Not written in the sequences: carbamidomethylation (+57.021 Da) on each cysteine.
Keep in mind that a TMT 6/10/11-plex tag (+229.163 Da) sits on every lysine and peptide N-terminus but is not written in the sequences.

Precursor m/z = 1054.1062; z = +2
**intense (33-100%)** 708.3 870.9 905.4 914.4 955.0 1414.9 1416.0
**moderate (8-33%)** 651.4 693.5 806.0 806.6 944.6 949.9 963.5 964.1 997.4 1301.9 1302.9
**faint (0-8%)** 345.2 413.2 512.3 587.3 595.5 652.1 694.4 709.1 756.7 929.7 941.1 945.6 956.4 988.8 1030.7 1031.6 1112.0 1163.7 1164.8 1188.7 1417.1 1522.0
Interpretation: DLEKPFLLPVESVY
Probability: 99%
Other possibilities: none found
PTMs: only the fixed ones | Chemical formula: C95[13C]8H161N17[15N]2O27 | Explained intensity: 60% | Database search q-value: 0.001 | Neutral mass: 2106.198 Da
Assignments: 914.4 b12++, 708.3 b8++, 870.9 b11++, 1416.0 b8 13C, 1414.9 b8, 806.6 y7, 944.6 b4, 693.5 y6, 651.4 b7++, 963.5 b13++, 1301.9 b7, 1302.9 b7 13C, 806.0 b10++, 1163.7 y10, 587.3 b3, 945.6 b4 13C, 694.4 y6 13C, 1188.7 b6, 756.7 b9++, 345.2 b1, 1164.8 y10 13C

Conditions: Sample from Rattus norvegicus. Protease used: trypsin. Fragmentation was carried out by CID, with Orbitrap Fusion Lumos as the instrument. Fragment m/z values are accurate only to about 0.5.